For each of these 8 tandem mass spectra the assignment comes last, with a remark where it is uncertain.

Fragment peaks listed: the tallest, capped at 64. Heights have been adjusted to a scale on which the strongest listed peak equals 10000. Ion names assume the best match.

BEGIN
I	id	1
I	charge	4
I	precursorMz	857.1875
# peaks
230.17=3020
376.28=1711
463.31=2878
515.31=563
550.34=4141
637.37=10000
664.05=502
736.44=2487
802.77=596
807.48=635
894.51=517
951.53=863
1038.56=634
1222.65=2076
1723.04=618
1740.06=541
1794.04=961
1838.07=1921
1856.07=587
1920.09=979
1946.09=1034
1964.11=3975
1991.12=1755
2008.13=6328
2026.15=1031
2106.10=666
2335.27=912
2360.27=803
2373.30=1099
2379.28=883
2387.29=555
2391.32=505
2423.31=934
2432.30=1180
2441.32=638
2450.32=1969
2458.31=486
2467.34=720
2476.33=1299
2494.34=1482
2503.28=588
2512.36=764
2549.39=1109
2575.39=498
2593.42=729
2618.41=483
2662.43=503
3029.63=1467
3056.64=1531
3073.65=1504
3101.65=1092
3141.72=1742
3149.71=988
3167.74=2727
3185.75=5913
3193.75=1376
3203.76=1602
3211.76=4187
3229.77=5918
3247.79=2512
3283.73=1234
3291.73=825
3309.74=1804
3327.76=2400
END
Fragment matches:
- y4, 637.37
- y3, 550.34
- intact tag, 230.17
- y2, 463.31
- y5, 736.44
- y11, 1222.65
- b12-H3PO4, 1838.07
- y1, 376.28
- y8, 951.53
- b14-H3PO4, 2106.10
- y6, 807.48
- y9, 1038.56
- b11-H3PO4, 1723.04
- b2, 515.31
- y7, 894.51
Hits:
  (tmt)-ERPVQS(ph)LK(tmt)TSRDTS(ph)PSSGSAVSSSK(tmt), probability 0.25
  (tmt)-ERPVQSLK(tmt)TS(ph)RDTS(ph)PSSGSAVSSSK(tmt), probability 0.20
  (tmt)-ERPVQSLK(tmt)TSRDT(ph)S(ph)PSSGSAVSSSK(tmt), probability 0.15
  (tmt)-ERPVQSLK(tmt)T(ph)SRDTS(ph)PSSGSAVSSSK(tmt), probability 0.15
  something unlisted, probability 0.25

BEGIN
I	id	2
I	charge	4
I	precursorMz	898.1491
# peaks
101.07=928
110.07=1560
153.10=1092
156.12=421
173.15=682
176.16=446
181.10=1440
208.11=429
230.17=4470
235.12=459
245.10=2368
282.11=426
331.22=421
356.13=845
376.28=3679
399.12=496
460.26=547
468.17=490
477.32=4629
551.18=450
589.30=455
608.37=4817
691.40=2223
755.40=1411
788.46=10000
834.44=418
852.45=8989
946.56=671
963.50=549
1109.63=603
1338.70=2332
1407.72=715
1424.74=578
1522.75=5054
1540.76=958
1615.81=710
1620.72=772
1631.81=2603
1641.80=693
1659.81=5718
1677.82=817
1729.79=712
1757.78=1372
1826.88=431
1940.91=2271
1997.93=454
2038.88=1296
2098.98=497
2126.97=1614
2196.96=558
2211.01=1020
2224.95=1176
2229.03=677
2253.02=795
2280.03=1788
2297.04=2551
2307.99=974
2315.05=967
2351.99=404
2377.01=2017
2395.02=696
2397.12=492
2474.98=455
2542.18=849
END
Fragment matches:
- y5-CH4SO, 788.46
- y5, 852.45
- b11-H3PO4, 1659.81
- b10-H3PO4, 1522.75
- y3, 608.37
- y2, 477.32
- intact tag, 230.17
- y1, 376.28
- int(PM(ox)), 245.10
- b8, 1338.70
- y4-CH4SO, 691.40
- immonium H, 110.07
- y4, 755.40
- b11, 1757.78
- b14-H3PO4, 2038.88
- b16-H3PO4, 2224.95
- immonium Q, 101.07
- b10, 1620.72
- b9-H3PO4, 1407.72
- a11, 1729.79
- b4, 946.56
- b5, 1109.63
- b2, 460.26
- int(HP), 235.12
- b3, 589.30
- b1, 331.22
- y5-H2O, 834.44
Hits:
  (tmt)-TEEK(tmt)YGGDS(ph)DHPS(ph)DGETSVQPM(ox)MTK(tmt), probability 0.70
  (tmt)-TEEK(tmt)YGGDS(ph)DHPSDGETS(ph)VQPM(ox)MTK(tmt), probability 0.15
  (tmt)-TEEK(tmt)YGGDS(ph)DHPSDGET(ph)SVQPM(ox)MTK(tmt), probability 0.10

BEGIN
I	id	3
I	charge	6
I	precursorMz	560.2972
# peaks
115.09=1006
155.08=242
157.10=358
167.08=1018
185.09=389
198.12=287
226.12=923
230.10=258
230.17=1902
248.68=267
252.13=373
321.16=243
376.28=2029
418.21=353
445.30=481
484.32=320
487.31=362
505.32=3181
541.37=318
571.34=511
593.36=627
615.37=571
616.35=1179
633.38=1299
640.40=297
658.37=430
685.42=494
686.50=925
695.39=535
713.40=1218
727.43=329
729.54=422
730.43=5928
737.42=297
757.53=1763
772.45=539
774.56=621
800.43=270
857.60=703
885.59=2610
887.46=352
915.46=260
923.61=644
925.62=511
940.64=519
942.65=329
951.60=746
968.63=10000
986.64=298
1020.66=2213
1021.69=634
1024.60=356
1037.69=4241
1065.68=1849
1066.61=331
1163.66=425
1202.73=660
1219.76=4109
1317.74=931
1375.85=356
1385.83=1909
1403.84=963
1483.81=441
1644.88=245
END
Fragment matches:
- b5-H3PO4, 968.63
- y4, 730.43
- b8-H3PO4, 1219.76
- y2, 505.32
- b4, 885.59
- y1, 376.28
- intact tag, 230.17
- b6-H3PO4, 1065.68
- b3, 757.53
- y3, 633.38
- y4-NH3, 713.40
- y3-NH3, 616.35
- int(PS-H2O), 167.08
- b10-H3PO4, 1403.84
- b8, 1317.74
- b2, 686.50
- int(PQ), 226.12
- a4, 857.60
- y3-H2O, 615.37
- int(SK(tmt)), 445.30
- b10-H2O, 1483.81
- b6, 1163.66
- a3, 729.54
- int(PS), 185.09
- int(PPG), 252.13
- y2-H2O, 487.31
- int(PS-CO), 157.10
- b5, 1066.61
- int(PQ-CO), 198.12
- y11-H3PO4, 1644.88
- int(PG), 155.08
Hits:
  (tmt)-VK(tmt)AQT(ph)PPGPSLSGSK(tmt)S(ph)PC(cam)PQEK(tmt), probability 0.55
  (tmt)-VK(tmt)AQT(ph)PPGPSLS(ph)GSK(tmt)SPC(cam)PQEK(tmt), probability 0.20
  (tmt)-VK(tmt)AQT(ph)PPGPSLSGS(ph)K(tmt)SPC(cam)PQEK(tmt), probability 0.15
  (tmt)-VK(tmt)AQT(ph)PPGPS(ph)LSGSK(tmt)SPC(cam)PQEK(tmt), probability 0.05

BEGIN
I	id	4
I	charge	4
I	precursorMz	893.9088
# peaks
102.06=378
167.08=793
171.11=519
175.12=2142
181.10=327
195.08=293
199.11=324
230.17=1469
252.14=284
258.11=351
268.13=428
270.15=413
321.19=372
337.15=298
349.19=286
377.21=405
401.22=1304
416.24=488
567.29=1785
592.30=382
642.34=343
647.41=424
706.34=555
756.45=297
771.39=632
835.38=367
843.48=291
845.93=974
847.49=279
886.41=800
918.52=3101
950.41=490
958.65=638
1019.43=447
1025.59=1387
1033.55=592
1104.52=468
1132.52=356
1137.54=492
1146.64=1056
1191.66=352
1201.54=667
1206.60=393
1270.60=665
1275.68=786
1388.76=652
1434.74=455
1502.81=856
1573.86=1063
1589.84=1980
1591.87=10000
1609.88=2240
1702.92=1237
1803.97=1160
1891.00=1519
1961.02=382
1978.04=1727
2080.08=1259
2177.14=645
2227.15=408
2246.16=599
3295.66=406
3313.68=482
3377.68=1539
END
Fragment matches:
- y6, 918.52
- y1, 175.12
- y12, 1589.84
- y16, 1978.04
- y15, 1891.00
- intact tag, 230.17
- y13, 1702.92
- y14, 1803.97
- y8, 1146.64
- y11, 1502.81
- b6-CH4SO, 886.41
- y9, 1275.68
- y10, 1388.76
- b5-CH4SO, 771.39
- y7, 1033.55
- b4, 706.34
- b6, 950.41
- b7-H3PO4, 1019.43
- y3, 647.41
- b1, 377.21
- y16-NH3, 1961.02
- b3, 592.30
- immonium E, 102.06
- b5, 835.38
- b8-H3PO4, 1132.52
- int(DAA), 258.11
- b4-CH4SO, 642.34
- y5, 847.49
Hits:
  (tmt)-M(ox)TNNEDS(ph)LS(ph)PTSSTLSNLELDAAEK(tmt)DR, probability 0.70
  (tmt)-M(ox)TNNEDSLS(ph)PT(ph)SSTLSNLELDAAEK(tmt)DR, probability 0.05
  (tmt)-M(ox)TNNEDS(ph)LSPT(ph)SSTLSNLELDAAEK(tmt)DR, probability 0.05
  something unlisted, probability 0.20

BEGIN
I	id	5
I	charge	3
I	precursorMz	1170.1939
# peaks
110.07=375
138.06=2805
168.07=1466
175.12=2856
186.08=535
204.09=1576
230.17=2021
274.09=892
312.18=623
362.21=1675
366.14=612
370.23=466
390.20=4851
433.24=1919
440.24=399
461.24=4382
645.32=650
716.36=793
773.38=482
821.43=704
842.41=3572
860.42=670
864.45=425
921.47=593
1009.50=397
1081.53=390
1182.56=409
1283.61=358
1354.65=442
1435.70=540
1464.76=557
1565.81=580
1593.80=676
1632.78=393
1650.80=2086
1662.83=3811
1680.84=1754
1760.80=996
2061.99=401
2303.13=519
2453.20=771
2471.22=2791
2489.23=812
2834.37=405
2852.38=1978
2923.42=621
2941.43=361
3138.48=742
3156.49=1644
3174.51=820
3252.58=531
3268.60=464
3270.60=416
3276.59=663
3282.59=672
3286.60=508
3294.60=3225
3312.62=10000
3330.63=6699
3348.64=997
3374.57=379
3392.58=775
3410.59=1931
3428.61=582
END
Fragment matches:
- b1, 390.20
- b2, 461.24
- b7-H3PO4, 842.41
- y1, 175.12
- y26-H3PO4, 2471.22
- y17, 1650.80
- intact tag, 230.17
- a2, 433.24
- a1, 362.21
- b16-H3PO4, 1760.80
- b5, 716.36
- b15-H3PO4, 1593.80
- y18-H3PO4^2, 860.42
- b4, 645.32
- y2, 312.18
- y8, 921.47
- b14-H3PO4, 1464.76
- y24-H3PO4, 2303.13
- b6, 773.38
- y13, 1354.65
- y7, 864.45
- y11, 1182.56
- y21-H3PO4, 2061.99
- y3, 440.24
- y17-H2O, 1632.78
- b10-H3PO4, 1081.53
- immonium H, 110.07
- y12, 1283.61
Hits:
  (tmt)-C(cam)APSAGS(ph)PAAAVGRES(ph)PGAAATSSSGPQAQQHR, probability 0.99

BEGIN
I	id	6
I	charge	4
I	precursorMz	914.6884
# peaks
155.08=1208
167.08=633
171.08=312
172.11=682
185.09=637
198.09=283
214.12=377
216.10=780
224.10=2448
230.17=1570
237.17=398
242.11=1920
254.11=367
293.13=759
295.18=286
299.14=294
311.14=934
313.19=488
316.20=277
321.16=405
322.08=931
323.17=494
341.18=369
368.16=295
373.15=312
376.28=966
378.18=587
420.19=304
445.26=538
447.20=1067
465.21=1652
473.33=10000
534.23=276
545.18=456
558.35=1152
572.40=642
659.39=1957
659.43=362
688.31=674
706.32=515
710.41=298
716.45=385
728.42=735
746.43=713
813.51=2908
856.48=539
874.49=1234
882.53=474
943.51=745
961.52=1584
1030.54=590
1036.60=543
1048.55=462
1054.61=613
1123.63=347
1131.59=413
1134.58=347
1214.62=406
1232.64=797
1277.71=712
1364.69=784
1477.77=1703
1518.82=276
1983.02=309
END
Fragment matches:
- y2, 473.33
- y6, 813.51
- int(PGS-H2O), 224.10
- b4, 659.39
- int(PGS), 242.11
- b12, 1477.77
- b7, 961.52
- intact tag, 230.17
- b6, 874.49
- int(PG), 155.08
- b3, 558.35
- y1, 376.28
- int(PGS(ph)), 322.08
- b10-H2O, 1232.64
- b11, 1364.69
- int(SQ), 216.10
- b7-H2O, 943.51
- b5-H2O, 728.42
- b5, 746.43
- y12-H3PO4, 1277.71
- y3, 572.40
- int(SP), 185.09
- int(SP-H2O), 167.08
- b8-H2O, 1030.54
- y9-H3PO4, 1036.60
- b6-H2O, 856.48
- b2, 445.26
- y7-H3PO4, 882.53
- b8, 1048.55
- b9-H2O, 1131.59
- y2^2, 237.17
- y5, 716.45
- int(PGSV), 341.18
- y4, 659.43
- y10-H3PO4, 1123.63
- y9, 1134.58
- int(GSPG), 299.14
- int(SQ-H2O), 198.09
- y15-H3PO4, 1518.82
Hits:
  (tmt)-TNLTSQSSTTNLPGS(ph)PGSPGSPGSPGS(ph)PGSVPK(tmt), probability 0.45
  (tmt)-TNLTSQSSTTNLPGSPGS(ph)PGSPGSPGS(ph)PGSVPK(tmt), probability 0.40
  (tmt)-TNLTSQSSTTNLPGSPGSPGS(ph)PGSPGS(ph)PGSVPK(tmt), probability 0.05

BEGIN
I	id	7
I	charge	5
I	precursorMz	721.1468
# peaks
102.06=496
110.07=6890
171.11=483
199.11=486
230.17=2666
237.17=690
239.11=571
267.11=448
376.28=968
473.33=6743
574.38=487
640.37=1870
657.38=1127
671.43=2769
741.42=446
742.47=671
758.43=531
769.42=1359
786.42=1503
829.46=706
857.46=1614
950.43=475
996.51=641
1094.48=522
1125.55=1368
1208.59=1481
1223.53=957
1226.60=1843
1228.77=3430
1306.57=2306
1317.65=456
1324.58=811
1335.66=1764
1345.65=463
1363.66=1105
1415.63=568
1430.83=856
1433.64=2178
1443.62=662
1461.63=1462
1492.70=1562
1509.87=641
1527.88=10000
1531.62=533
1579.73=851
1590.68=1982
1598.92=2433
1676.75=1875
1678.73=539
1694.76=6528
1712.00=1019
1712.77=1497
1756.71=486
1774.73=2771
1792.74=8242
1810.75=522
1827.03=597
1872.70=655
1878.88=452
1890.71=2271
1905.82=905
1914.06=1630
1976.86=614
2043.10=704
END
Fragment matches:
- y10, 1527.88
- b14-H3PO4, 1792.74
- immonium H, 110.07
- y2, 473.33
- y7, 1228.77
- y4, 671.43
- intact tag, 230.17
- y11, 1598.92
- b14, 1890.71
- b12-H3PO4, 1590.68
- b4-H3PO4, 640.37
- y14, 1914.06
- int(PSDK(tmt)EA), 857.46
- int(PSDK(tmt)E), 786.42
- b11-H3PO4, 1461.63
- b5-H3PO4, 769.42
- int(PSDK(tmt)), 657.38
- y12, 1712.00
- y1, 376.28
- b9-H3PO4, 1223.53
- b15-H3PO4, 1905.82
- y9, 1430.83
- b10-H3PO4, 1324.58
- y15, 2043.10
- y2^2, 237.17
- y5, 742.47
- b14-H2O, 1872.70
- y10-H2O, 1509.87
- b16-H3PO4, 1976.86
- y13, 1827.03
- int(TH), 239.11
- b8-H3PO4, 1094.48
- immonium E, 102.06
- y3, 574.38
- int(PT), 199.11
- int(PT-CO), 171.11
- b6-H3PO4, 950.43
- int(HE), 267.11
Hits:
  (tmt)-QRGS(ph)ET(ph)GSETHESDLAPSDK(tmt)EAPTPK(tmt), probability 0.65
  (tmt)-QRGS(ph)ETGS(ph)ETHESDLAPSDK(tmt)EAPTPK(tmt), probability 0.25

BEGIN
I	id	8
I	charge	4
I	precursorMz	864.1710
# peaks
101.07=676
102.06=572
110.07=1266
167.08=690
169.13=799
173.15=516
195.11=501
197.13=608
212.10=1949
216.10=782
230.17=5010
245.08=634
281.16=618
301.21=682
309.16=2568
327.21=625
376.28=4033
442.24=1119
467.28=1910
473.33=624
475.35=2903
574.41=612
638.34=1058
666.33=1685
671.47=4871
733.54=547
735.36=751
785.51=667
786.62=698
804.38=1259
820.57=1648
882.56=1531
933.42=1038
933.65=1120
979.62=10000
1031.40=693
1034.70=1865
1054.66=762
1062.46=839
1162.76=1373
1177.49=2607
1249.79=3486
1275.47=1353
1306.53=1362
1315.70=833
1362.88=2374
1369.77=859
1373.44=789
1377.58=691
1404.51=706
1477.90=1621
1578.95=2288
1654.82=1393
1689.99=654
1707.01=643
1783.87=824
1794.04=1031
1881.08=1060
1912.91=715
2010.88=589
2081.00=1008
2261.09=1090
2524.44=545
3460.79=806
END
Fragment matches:
- y7, 979.62
- intact tag, 230.17
- y4, 671.47
- y1, 376.28
- y2, 475.35
- int(PPN), 309.16
- y6, 882.56
- b11-H3PO4, 1654.82
- immonium H, 110.07
- b8-H3PO4, 1315.70
- b12-H3PO4, 1783.87
- b13-H3PO4, 1912.91
- immonium Q, 101.07
- y5, 785.51
- y3, 574.41
- b13, 2010.88
- immonium E, 102.06
Hits:
  (tmt)-QK(tmt)SNS(ph)QSDSHDEEVS(ph)PTPPNPVVK(tmt), probability 0.20
  (tmt)-QK(tmt)S(ph)NSQSDSHDEEVS(ph)PTPPNPVVK(tmt), probability 0.20
  (tmt)-QK(tmt)SNSQS(ph)DSHDEEVS(ph)PTPPNPVVK(tmt), probability 0.15
  (tmt)-QK(tmt)SNSQSDS(ph)HDEEVS(ph)PTPPNPVVK(tmt), probability 0.15
  something unlisted, probability 0.30

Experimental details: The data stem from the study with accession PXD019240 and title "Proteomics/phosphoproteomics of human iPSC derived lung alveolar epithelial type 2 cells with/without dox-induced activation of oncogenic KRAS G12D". In terms of species, the sample is from Homo sapiens. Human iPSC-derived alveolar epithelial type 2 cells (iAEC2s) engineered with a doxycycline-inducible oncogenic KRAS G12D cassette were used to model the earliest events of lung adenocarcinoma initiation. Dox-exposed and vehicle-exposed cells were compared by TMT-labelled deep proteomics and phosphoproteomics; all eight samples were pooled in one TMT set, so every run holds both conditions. Digestion of the proteins employed trypsin. The experiment used Q Exactive HF-X as its mass spectrometer. Where isotope peaks gave a fragment's charge, it was converted to its singly charged m/z.